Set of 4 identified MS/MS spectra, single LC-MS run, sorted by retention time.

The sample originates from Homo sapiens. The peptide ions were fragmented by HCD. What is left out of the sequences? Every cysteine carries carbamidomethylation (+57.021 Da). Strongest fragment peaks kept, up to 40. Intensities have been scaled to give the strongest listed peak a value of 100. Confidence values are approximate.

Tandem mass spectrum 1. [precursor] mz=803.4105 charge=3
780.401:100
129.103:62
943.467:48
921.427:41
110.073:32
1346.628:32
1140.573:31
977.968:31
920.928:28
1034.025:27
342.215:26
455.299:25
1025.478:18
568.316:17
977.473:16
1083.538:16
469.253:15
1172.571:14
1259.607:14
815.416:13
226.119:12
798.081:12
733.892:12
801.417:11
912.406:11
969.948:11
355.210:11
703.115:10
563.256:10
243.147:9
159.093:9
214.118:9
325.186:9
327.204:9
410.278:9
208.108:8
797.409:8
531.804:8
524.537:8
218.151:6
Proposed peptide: KNVIIWGNHSSTQYPDVNHAK (confidence 99%)
Assignments:
y7	780.401
y1-18	129.103
y8	943.467
y16^2+ isotope	921.427
imm. H	110.073
y12	1346.628
y20^2+	1140.573
y17^2+ isotope	977.968
y16^2+	920.928
y18^2+	1034.025
b3	342.215
b4	455.299
y18-17^2+	1025.478
y5	568.316
y17^2+	977.473
y19^2+	1083.538
y4	469.253
y10	1172.571
y11	1259.607
b2-17	226.119
y16-17^2+	912.406
y3	355.210
internal PDVNH	563.256
b2	243.147
imm. W	159.093
internal NV	214.118
b3-17	325.186
internal NVI	327.204
p-18^3+	797.409
b9^2+	531.804
y2	218.151

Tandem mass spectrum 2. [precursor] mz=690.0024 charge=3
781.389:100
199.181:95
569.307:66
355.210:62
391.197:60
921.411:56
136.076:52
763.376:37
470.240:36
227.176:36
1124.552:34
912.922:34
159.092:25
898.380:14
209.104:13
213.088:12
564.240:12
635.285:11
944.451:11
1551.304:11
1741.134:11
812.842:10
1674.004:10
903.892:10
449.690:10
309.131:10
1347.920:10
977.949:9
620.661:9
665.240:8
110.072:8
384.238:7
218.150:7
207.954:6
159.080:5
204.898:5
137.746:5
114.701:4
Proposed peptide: IIWGNHSSTQYPDVN(+0.98)HAK (confidence 90%)
Assignments:
y7	781.389
a2	199.181
y5	569.307
y3	355.210
y7^2+	391.197
y16^2+	921.411
imm. Y	136.076
y7-18	763.376
y4	470.240
b2	227.176
b10	1124.552
imm. W	159.092
internal HA	209.104
internal PD	213.088
internal PDVN(+0.98)H	564.240
internal PDVN(+0.98)HA	635.285
y8	944.451
internal GNH	309.131
y17^2+	977.949
imm. H	110.072
y2	218.150

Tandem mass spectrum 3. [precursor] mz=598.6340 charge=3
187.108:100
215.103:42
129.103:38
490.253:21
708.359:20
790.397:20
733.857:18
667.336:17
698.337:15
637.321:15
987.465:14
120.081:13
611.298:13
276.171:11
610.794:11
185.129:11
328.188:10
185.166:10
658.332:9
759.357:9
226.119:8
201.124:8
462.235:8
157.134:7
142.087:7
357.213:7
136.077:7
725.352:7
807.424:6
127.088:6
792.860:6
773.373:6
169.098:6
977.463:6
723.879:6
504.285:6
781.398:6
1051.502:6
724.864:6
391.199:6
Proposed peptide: DVIATDKEDVAFKDLD (confidence 99%)
Assignments:
a2	187.108
b2	215.103
y4	490.253
y6	708.359
y14^2+	790.397
y13^2+	733.857
y12^2+	698.337
y5	637.321
b9	987.465
imm. F	120.081
internal FK	276.171
internal IA	185.129
b3	328.188
internal AFKD	462.235
internal IA-28	157.134
internal KDL	357.213
y7	807.424
internal FKDL	504.285
y14-18^2+	781.398
y9	1051.502
internal FKD	391.199

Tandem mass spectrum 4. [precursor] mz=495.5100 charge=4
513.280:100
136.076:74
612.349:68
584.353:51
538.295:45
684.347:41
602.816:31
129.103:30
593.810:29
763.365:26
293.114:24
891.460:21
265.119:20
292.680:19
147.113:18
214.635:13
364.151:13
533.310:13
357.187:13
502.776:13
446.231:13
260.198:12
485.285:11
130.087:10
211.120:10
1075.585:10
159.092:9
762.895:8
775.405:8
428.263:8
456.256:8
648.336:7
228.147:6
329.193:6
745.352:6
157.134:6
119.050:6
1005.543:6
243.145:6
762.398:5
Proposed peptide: (+42.01)-GKEVGVYEALKDDSWLK (confidence 99%)
Assignments:
imm. Y	136.076
y9^2+	538.295
y11^2+	684.347
y10^2+	602.816
y1-18	129.103
y10-18^2+	593.810
y6	763.365
internal YE	293.114
y7	891.460
internal YE-28	265.119
y1	147.113
internal YEA	364.151
y4	533.310
y8^2+	502.776
y7^2+	446.231
y2	260.198
y1-17	130.087
y9	1075.585
imm. W	159.092
y13^2+ isotope	762.895
b7	775.405
y5	648.336
y6-18	745.352
y13^2+	762.398